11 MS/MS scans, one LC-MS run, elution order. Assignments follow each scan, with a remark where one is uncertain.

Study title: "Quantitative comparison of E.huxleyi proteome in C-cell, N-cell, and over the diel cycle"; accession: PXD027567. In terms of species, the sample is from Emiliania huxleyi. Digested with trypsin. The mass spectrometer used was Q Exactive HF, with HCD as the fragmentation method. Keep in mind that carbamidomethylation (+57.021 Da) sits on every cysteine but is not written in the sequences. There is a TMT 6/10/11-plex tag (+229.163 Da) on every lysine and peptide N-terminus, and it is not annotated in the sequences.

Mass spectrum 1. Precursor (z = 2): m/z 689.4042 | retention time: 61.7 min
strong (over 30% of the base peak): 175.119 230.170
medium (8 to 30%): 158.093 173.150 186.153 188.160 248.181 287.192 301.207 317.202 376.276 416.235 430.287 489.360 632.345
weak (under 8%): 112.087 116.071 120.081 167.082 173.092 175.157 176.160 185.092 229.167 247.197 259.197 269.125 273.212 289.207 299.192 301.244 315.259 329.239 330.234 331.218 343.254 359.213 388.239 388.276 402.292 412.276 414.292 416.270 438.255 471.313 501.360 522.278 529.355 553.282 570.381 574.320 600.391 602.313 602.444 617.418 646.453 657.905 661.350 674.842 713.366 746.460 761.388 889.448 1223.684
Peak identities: 376.276 y1 +K, 489.360 y2 +I, 617.418 y3 +Q, 746.460 y4 +E, 317.202 b1 +S, 416.270 b2 +V, 632.345 b4 +TD, 761.388 b5 +E, 889.448 b6 +Q, 600.391 y3-NH3, 289.207 a1, 388.276 a2, 230.170 tag ion
Likeliest peptide: SVTDEQIK
Conf.: very strong, 99%
Intensity explained: 42%
Observed mass: 1376.794 Da

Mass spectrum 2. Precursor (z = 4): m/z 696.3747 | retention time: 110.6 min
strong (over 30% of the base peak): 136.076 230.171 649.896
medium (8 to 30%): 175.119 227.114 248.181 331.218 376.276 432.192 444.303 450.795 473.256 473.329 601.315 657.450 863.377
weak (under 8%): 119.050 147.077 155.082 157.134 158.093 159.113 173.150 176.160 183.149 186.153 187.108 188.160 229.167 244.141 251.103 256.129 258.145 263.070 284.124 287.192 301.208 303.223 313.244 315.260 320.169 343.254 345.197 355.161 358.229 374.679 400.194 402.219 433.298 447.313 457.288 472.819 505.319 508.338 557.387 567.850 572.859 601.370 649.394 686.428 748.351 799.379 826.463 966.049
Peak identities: 376.276 y1 +K, 473.329 y2 +P, 472.819 y4^2 +NK, 508.338 y5^2 +A, 572.859 y6^2 +E, 601.370 y7^2 +G, 649.896 y8^2 +P, 287.192 b1 +G, 358.229 b2 +A, 473.256 b3 +D, 601.315 b4 +Q, 748.351 b5 +M[Oxidation], 863.377 b6 +D, 799.379 b6-CH4SO, 258.145 internal SVA, 284.124 internal PGE, 355.161 internal PGEA, 826.463 internal PGEANK, 136.076 imm. Y, 230.171 tag ion
Likeliest peptide: GADQM[Oxidation]DYSSVAIPGEANKPK at M+1
Conf.: very strong, 99%
Intensity explained: 57%
Source protein: Major facilitator superfamily (MFS) profile domain-containing protein (EMIHUDRAFT_440685, R1FAZ1)
Location: 659-678
Observed mass: 2781.470 Da (M+1 peak)

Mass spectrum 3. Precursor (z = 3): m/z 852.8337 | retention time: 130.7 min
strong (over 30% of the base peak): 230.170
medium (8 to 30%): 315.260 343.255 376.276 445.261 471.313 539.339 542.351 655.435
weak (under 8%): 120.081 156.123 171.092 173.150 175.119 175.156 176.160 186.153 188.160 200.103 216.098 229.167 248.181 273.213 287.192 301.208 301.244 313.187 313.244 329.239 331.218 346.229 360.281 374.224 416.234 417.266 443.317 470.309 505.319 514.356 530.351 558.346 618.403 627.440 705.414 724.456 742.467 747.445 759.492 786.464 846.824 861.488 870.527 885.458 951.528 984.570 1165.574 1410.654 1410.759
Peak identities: 376.276 y1 +K, 505.319 y2 +E, 618.403 y3 +I, 747.445 y4 +E, 374.224 y4^2, 861.488 y5 +N, 786.464 y10^2, 343.255 b1 +L, 471.313 b2 +Q, 542.351 b3 +A, 655.435 b4 +L, 742.467 b5 +S, 870.527 b6 +Q, 984.570 b7 +N, 724.456 b5-H2O, 315.260 a1, 443.317 a2, 514.356 a3, 627.440 a4, 846.824 prec-NH3^3, 200.103 internal QA, 216.098 internal SQ, 313.187 internal QAL, 230.170 tag ion
Likeliest peptide: LQALSQNPAANKNEIEK at M+1
Conf.: very strong, 99%
Intensity explained: 72%
Observed mass: 2555.479 Da (M+1 peak)

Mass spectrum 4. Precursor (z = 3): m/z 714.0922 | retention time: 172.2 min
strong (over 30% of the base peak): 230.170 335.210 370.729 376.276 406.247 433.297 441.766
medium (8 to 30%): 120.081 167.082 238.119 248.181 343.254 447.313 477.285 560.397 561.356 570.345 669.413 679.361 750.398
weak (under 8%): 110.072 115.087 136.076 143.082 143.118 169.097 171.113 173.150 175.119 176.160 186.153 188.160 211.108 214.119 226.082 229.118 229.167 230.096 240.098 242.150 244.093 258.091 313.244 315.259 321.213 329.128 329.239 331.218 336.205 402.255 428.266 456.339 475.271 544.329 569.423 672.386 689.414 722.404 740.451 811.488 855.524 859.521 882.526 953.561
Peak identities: 376.276 y1 +K, 433.297 y2 +G, 561.356 y3 +Q, 689.414 y4 +Q, 859.521 y6 +GI, 331.218 b1 +T, 402.255 b2 +A, 570.345 b4 +PA, 669.413 b5 +V, 740.451 b6 +A, 811.488 b7 +A, 882.526 b8 +A, 953.561 b9 +A, 672.386 y4-NH3, 214.119 internal AAA, 242.150 internal AVA, 230.170 tag ion
Likeliest peptide: TAPAVAAAAVEVGIQQGK at M+1
Conf.: very strong, 99%
Intensity explained: 30%
Observed mass: 2139.255 Da (M+1 peak)

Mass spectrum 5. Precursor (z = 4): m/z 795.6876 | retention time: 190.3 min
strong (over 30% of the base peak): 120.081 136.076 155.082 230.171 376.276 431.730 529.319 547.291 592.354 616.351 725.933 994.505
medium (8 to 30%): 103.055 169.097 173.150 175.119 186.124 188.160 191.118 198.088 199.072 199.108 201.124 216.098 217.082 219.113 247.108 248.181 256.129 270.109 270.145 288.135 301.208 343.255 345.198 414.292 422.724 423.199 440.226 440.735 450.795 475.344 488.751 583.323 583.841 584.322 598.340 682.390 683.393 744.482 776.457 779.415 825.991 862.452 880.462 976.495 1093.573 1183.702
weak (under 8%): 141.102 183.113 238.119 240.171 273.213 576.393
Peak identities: 376.276 y1 +K, 475.344 y2 +V, 576.393 y3 +T, 744.482 y5 +PA, 450.795 y6^2 +R, 1183.702 y9 +PGE, 592.354 y9^2, 725.933 y12^2 +PGI, 776.457 y13^2 +T, 825.991 y14^2 +V, 301.208 b1 +A, 414.292 b2 +I, 529.319 b3 +D, 616.351 b4 +S, 779.415 b5 +Y, 880.462 b6 +T, 994.505 b7 +N, 1093.573 b8 +V, 583.841 y9-NH3^2, 598.340 b4-H2O, 862.452 b6-H2O, 976.495 b7-H2O, 273.213 a1, 141.102 internal PA-CO, 155.082 internal PG, 169.097 internal PA, 183.113 internal VT-H2O, 191.118 internal FA-CO, 198.088 internal TN-H2O, 199.072 internal SE-H2O, 199.108 internal TP, 201.124 internal VT, 216.098 internal TN, 217.082 internal SE, 219.113 internal FA, 238.119 internal TPG-H2O, 256.129 internal TPG, 270.145 internal PAT, 440.226 internal PGER, 120.081 imm. F, 136.076 imm. Y, 230.171 tag ion
Likeliest peptide: AIDSYTNVFASEVTPGIPGERPATVK at M+2
Conf.: very strong, 99%
Intensity explained: 77%
Source protein: Putative Lipoamide dehydrogenase 1 (DLD2, R1E5W6)
Location: 265-290
Observed mass: 3178.721 Da (M+2 peak)

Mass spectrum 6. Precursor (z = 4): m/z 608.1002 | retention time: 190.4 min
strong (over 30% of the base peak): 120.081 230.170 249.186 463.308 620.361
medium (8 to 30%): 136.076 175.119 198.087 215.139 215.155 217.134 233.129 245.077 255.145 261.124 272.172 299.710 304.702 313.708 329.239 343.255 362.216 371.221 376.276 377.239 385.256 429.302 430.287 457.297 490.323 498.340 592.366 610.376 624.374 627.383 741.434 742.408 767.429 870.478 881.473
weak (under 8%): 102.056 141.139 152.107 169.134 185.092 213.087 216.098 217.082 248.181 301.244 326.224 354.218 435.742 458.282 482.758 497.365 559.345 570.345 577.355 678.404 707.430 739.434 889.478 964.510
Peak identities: 376.276 y1 +K, 463.308 y2 +S, 610.376 y3 +F, 707.430 y4 +P, 354.218 y4^2, 377.239 b1 +F, 490.323 b2 +L, 577.355 b3 +S, 678.404 b4 +T, 624.374 b7^2 +PDK, 592.366 y3-H2O, 559.345 b3-H2O, 570.345 internal PDK, 120.081 imm. F, 136.076 imm. Y, 230.170 tag ion
Likeliest peptide: FLSTPDKPYVDPFSK at M+1
Conf.: very strong, 99%
Intensity explained: 36%
Observed mass: 2428.372 Da (M+1 peak)

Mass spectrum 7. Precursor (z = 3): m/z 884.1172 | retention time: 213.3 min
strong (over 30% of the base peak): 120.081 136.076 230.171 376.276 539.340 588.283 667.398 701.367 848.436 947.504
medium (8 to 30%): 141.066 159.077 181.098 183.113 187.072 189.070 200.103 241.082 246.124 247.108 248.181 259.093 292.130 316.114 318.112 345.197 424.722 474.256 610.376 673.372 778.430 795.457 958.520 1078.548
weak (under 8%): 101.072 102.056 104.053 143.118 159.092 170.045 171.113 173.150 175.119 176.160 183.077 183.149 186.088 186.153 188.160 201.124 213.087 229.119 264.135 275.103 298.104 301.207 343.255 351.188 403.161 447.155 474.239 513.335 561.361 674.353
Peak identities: 376.276 y1 +K, 539.340 y2 +Y, 610.376 y3 +A, 667.398 y4 +G, 795.457 y5 +Q, 958.520 y6 +Y, 345.197 b1 +D, 474.239 b2 +E, 588.283 b3 +N, 701.367 b4 +I, 848.436 b5 +F, 947.504 b6 +V, 1078.548 b7 +M, 778.430 y5-NH3, 673.372 a4, 143.118 internal VA-CO, 159.077 internal GE-CO, 171.113 internal VA, 186.088 internal QG, 187.072 internal GE, 189.070 internal MG, 200.103 internal AQ, 201.124 internal EV-CO, 229.119 internal EV, 241.082 internal EE-H2O, 259.093 internal EE, 264.135 internal QY-CO, 292.130 internal QY, 298.104 internal GEE-H2O, 316.114 internal GEE, 318.112 internal MGE, 447.155 internal MGEE, 101.072 imm. Q, 102.056 imm. E, 104.053 imm. M, 120.081 imm. F, 136.076 imm. Y, 230.171 tag ion
Likeliest peptide: DENIFVMGEEVAQYQGAYK at M+1
Conf.: very strong, 99%
Intensity explained: 79%
Observed mass: 2649.330 Da (M+1 peak)

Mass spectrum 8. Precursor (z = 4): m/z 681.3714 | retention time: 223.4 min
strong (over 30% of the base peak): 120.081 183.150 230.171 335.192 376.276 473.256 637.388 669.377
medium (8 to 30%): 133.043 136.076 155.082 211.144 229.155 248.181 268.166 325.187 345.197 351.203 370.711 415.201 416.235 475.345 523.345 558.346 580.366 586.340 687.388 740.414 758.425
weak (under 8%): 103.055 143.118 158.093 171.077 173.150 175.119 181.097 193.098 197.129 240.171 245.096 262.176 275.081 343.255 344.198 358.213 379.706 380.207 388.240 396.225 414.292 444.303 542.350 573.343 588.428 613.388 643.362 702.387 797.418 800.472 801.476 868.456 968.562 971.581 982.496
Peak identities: 376.276 y1 +K, 523.345 y2 +F, 262.176 y2^2, 580.366 y3 +G, 637.388 y4 +G, 797.418 y5 +C, 868.456 y6 +A, 982.496 y7 +N, 345.197 b1 +D, 416.235 b2 +A, 473.256 b3 +G, 586.340 b4 +I, 687.388 b5 +T, 758.425 b6 +A, 968.562 b8 +PI, 669.377 b5-H2O, 740.414 b6-H2O, 388.240 a2, 558.346 a4, 155.082 internal PG, 183.150 internal PI-CO, 211.144 internal PI, 245.096 internal M[Oxidation]P, 268.166 internal PGI, 275.081 internal CGG, 325.187 internal PLN, 358.213 internal PIF, 396.225 internal PLNA, 415.201 internal PGIM[Oxidation], 120.081 imm. F, 133.043 imm. C(cam), 230.171 tag ion
Likeliest peptide: DAGITAPIFPGIM[Oxidation]PLNACGGFK at M+1
Conf.: weak, 50%
Also possible: DAGITAPIFP[Oxidation]GIMPLNACGGFK at M+1 (weak, 45%)
The peaks do not settle the modification site.
Source protein: Putative methylenetetrahydrofolate reductase (EMIHUDRAFT_437840, R1BLH4)
Location: 255-276
Observed mass: 2721.456 Da (M+1 peak)

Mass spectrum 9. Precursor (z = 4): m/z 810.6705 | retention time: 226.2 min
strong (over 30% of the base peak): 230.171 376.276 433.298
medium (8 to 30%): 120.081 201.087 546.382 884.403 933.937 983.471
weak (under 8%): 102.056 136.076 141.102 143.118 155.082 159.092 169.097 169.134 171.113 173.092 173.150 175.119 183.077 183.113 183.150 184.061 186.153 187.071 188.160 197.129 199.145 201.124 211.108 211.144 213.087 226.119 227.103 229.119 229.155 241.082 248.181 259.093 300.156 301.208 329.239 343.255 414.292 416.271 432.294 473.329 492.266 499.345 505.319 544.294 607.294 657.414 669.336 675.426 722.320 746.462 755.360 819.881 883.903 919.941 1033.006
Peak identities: 376.276 y1 +K, 433.298 y2 +G, 546.382 y3 +L, 675.426 y4 +E, 746.462 y5 +A, 492.266 b2 +FD, 607.294 b3 +D, 722.320 b4 +D, 669.336 b7^2 +EEK, 755.360 b9^2 +GD, 819.881 b10^2 +E, 884.403 b11^2 +E, 933.937 b12^2 +V, 983.471 b13^2 +V, 1033.006 b14^2 +V, 416.271 y2-NH3, 657.414 y4-H2O, 143.118 internal VA-CO, 171.113 internal VA, 173.092 internal AE-CO, 183.077 internal AE-H2O, 199.145 internal VV, 201.087 internal AE, 201.124 internal EV-CO, 211.108 internal EV-H2O, 229.119 internal EV, 241.082 internal EE-H2O, 259.093 internal EE, 300.156 internal VAE, 102.056 imm. E, 120.081 imm. F, 230.171 tag ion
Likeliest peptide: FDDDEEKGDEEVVVAEVEAELGK at M+1
Conf.: very strong, 99%
Intensity explained: 77%
Observed mass: 3238.653 Da (M+1 peak)

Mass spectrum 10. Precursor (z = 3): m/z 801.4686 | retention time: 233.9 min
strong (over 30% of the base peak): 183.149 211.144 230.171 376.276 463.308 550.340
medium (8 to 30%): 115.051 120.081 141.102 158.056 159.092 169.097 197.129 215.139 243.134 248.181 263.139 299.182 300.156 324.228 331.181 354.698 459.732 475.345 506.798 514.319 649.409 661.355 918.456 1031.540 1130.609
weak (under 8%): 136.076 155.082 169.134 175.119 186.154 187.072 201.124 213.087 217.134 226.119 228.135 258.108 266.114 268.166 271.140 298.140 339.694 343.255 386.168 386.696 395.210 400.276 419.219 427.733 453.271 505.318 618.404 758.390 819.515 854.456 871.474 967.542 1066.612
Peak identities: 376.276 y1 +K, 463.308 y2 +S, 550.340 y3 +S, 649.409 y4 +V, 819.515 y6 +GL, 343.255 b1 +I, 400.276 b2 +G, 514.319 b3 +N, 661.355 b4 +M[Oxidation], 918.456 b6 +QE, 1031.540 b7 +I, 1130.609 b8 +V, 854.456 b6-CH4SO, 967.542 b7-CH4SO, 1066.612 b8-CH4SO, 300.156 internal LEG, 324.228 internal PLL, 453.271 internal PLLE, 230.171 tag ion
Likeliest peptide: IGNM[Oxidation]QEIVPLLEGLVSSK at M+1
Conf.: very strong, 99%
Intensity explained: 50%
Source protein: Uncharacterized protein (EHUX00137_LOCUS41122, A0A7S3X021)
Location: 225-242
Observed mass: 2401.384 Da (M+1 peak)

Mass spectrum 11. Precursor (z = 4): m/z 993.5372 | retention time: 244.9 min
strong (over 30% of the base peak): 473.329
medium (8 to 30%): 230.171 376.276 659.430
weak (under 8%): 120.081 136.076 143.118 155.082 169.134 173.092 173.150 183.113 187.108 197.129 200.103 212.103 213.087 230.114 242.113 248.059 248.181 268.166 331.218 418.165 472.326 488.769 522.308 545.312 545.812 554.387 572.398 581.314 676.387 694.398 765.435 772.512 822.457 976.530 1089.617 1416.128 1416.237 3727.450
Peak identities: 376.276 y1 +K, 473.329 y2 +P, 572.398 y3 +V, 659.430 y4 +S, 772.512 y5 +I, 331.218 b1 +T, 581.314 b3 +YS, 694.398 b4 +L, 765.435 b5 +A, 822.457 b6 +G, 976.530 b8 +PG, 1089.617 b9 +I, 554.387 y3-H2O, 676.387 b4-H2O, 155.082 internal GP, 169.134 internal VP-CO, 173.092 internal TA, 187.108 internal SV, 197.129 internal VP, 200.103 internal QA, 212.103 internal GPG, 230.114 internal TQ, 268.166 internal PGI, 120.081 imm. F, 136.076 imm. Y, 230.171 tag ion
Likeliest peptide: TYSLAGPGIYTQAELAQIVFDGIGDESTAISVPK at M+1
Conf.: strong, 90%
Intensity explained: 87%
Source protein: NADH dehydrogenase 1 alpha subcomplex (EMIHUDRAFT_438273, R1D1X4)
Location: 234-267
Observed mass: 3970.120 Da (M+1 peak)